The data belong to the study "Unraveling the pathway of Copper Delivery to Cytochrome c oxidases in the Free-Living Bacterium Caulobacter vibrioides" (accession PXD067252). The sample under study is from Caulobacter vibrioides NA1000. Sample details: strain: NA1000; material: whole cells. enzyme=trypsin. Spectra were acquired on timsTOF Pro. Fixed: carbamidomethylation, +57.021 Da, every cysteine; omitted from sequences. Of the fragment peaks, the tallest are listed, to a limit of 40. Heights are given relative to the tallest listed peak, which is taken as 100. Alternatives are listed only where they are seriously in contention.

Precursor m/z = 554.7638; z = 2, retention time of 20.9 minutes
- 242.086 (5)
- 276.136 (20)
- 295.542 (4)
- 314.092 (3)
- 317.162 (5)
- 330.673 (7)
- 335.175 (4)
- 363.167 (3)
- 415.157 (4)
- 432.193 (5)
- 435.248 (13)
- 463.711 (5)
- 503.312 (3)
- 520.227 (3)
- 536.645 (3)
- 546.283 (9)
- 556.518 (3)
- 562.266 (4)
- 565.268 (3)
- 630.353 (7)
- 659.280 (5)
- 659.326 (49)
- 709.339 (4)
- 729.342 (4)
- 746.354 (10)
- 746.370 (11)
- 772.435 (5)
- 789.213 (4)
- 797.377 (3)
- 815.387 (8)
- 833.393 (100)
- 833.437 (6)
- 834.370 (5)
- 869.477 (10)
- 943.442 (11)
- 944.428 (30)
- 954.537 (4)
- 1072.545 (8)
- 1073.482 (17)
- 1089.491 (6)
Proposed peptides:
1) FQSSPCGGLR: 90%
Molecular formula: C46H73N15O15S | Calculated mass: 1107.5131 Da | Error: -0.1 ppm | Share of listed intensity explained: 60% | Bond coverage: 4 of 9 | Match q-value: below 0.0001 | Observed mass: 1107.513 Da
Peak labels:
276.136 b2
335.175 a3
363.167 b3
432.193 b4-18
562.266 y5
659.326 y6
729.342 y7-17
746.354 y7
815.387 y8-18
833.393 y8
943.442 y9-18
944.428 y9-17